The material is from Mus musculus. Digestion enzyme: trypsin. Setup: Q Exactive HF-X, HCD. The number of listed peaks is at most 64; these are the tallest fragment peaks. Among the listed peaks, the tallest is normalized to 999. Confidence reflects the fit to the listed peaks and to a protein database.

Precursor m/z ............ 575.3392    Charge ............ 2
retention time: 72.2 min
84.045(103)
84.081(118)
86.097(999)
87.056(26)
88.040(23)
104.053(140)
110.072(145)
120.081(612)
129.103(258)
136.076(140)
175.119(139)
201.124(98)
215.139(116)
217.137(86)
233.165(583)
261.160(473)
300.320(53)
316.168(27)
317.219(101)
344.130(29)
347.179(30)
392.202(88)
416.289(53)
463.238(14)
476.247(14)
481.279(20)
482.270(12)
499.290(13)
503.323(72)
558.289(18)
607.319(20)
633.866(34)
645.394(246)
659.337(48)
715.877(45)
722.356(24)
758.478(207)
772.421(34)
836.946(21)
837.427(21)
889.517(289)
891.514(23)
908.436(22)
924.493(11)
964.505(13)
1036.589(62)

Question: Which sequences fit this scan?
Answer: {"IFMLAASVGIK": "secure"}

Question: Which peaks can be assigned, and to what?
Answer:
y3 317.219
y4 416.289
y5 503.323
y7 645.394
y8 758.478
y9 889.517
y10 1036.589
b2 261.160
b3 392.202
y1-H2O 129.103
a2 233.165
internal MLA 316.168
internal FMLA 463.238
imm. K-NH3 84.081
imm. L/I 86.097
imm. M 104.053
imm. F 120.081

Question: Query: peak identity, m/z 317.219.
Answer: m/z 317.219 = y3; the last 3 residues (GIK), charge 1+.